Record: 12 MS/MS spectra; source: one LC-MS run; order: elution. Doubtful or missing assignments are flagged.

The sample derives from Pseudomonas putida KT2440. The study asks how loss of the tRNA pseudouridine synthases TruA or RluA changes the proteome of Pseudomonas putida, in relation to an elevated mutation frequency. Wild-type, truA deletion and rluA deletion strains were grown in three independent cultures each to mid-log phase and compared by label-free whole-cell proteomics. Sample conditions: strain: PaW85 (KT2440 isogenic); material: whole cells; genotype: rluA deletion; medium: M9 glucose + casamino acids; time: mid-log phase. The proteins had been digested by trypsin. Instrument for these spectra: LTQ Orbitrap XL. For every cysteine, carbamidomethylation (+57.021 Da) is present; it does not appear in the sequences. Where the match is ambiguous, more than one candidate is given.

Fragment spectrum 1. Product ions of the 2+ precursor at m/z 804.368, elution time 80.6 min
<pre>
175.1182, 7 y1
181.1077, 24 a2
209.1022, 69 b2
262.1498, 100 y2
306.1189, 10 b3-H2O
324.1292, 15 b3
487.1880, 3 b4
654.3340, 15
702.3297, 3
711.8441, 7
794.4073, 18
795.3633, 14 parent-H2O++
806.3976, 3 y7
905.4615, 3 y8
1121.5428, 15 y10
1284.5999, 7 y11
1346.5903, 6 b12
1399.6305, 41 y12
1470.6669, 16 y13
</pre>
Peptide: HADYTDVSLTQN(deam)SR, 99%

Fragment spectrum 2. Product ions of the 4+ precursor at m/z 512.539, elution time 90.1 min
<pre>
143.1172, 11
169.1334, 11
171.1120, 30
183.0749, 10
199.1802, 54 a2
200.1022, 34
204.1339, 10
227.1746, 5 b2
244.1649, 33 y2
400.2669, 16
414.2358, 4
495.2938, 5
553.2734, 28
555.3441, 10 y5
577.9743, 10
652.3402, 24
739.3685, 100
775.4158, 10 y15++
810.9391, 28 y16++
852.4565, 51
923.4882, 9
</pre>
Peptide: LLAQASTDGKGHAQLPITPK picked at isotope +1, 45%; LLAQATSDGKGHAQLPITPK picked at isotope +1, 40%

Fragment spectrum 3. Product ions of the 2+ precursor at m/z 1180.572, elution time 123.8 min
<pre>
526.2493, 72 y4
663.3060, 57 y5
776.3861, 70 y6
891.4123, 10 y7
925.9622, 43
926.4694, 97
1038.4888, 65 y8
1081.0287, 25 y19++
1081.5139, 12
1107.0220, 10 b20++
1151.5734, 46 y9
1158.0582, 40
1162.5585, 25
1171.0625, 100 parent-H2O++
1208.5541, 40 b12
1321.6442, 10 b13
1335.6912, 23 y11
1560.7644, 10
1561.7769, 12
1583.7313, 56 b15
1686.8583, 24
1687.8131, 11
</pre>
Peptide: TPSGTQNNSHAIIFDIHSEYK picked at isotope +1, 90%

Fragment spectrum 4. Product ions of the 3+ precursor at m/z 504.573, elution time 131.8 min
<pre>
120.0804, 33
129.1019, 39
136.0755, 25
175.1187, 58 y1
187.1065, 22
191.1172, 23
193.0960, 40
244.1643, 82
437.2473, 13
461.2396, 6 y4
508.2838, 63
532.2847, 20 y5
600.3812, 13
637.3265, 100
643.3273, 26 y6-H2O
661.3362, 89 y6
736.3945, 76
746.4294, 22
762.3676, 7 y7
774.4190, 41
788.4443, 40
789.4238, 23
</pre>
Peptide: ASSMQMLTEAAQSR picked at isotope +1, 70%; ASSMQMLTESAQAR picked at isotope +1, 15%

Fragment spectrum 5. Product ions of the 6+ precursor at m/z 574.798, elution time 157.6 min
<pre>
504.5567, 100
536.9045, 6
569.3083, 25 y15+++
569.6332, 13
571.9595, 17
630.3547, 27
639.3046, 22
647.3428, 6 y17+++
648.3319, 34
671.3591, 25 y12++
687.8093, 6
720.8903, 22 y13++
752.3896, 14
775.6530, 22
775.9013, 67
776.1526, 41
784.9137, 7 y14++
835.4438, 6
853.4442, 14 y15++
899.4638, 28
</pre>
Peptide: WGVGGGASHLVVGHSTPHHQVEEALAELTGRPR picked at isotope +2, 60%; another sequence or form, 40%

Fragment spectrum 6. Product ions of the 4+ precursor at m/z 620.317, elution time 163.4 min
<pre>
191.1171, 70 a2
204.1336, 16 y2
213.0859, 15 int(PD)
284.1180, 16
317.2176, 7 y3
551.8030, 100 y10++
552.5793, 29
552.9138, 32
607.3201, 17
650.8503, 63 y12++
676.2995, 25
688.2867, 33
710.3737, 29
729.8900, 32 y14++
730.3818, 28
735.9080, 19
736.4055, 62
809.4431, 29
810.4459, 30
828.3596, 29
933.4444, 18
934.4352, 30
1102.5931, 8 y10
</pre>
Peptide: AFPDAFGAELSAPTPHDHVTVLGK picked at isotope +1, 60%; another sequence or form, 40%

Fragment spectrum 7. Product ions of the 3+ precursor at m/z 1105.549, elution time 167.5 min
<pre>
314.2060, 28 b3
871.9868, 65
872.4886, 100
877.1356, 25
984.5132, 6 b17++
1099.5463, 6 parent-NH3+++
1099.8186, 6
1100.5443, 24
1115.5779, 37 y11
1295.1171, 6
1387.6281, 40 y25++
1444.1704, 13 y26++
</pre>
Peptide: SLLLLGEGHCFRDQVLEACPTLNKGGEGSR picked at isotope +1, 60%; another sequence or form, 40%

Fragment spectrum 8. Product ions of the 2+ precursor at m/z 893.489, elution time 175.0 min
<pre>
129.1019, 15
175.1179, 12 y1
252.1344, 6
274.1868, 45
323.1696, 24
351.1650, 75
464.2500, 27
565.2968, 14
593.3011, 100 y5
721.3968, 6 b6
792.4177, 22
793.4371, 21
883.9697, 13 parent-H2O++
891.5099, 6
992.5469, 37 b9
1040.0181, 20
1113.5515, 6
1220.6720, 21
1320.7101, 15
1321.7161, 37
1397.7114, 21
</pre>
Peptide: VKAQFFTAVVTSLSMR picked at isotope +1, 65%; another sequence or form, 35%

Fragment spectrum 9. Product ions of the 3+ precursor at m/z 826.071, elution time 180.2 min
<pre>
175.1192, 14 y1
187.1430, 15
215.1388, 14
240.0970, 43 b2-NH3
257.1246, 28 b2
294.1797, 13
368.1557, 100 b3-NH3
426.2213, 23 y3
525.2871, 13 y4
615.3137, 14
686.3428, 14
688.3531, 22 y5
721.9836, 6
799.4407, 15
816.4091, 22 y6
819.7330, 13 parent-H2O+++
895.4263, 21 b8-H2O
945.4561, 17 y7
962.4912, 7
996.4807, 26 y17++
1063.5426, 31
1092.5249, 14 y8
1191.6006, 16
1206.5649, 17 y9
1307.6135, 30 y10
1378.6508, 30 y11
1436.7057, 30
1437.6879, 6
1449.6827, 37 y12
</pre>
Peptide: QQQVTEAQLAATNFEQYVNHR picked at isotope +1, 99%

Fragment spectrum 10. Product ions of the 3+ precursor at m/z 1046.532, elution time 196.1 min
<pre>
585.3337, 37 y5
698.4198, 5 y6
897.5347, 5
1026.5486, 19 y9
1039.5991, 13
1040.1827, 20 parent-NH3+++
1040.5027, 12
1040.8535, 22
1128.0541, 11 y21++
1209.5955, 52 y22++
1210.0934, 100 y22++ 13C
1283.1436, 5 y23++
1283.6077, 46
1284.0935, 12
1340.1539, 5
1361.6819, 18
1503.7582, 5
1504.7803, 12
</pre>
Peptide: KTIDIFYGSGTQAHNTDFIEQALPAIER picked at isotope +2, 55%; another sequence or form, 45%

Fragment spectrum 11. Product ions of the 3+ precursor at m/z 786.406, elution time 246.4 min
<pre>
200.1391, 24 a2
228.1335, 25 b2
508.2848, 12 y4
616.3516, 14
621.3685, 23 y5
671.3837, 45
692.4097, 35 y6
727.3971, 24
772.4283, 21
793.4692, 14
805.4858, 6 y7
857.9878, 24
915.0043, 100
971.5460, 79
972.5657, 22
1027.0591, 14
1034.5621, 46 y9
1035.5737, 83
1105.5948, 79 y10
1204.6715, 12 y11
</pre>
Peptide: NLGFFSTADSLVAN(deam)NLALAVYR, 45%; NLGFFSTADSLVANN(deam)LALAVYR, 45%

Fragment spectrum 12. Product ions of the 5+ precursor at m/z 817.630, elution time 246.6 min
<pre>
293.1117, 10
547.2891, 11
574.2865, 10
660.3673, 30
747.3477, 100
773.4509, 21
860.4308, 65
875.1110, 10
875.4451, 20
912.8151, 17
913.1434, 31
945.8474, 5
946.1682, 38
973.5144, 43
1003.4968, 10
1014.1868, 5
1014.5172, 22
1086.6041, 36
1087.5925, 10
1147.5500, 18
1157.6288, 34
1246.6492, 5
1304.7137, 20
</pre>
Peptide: not identified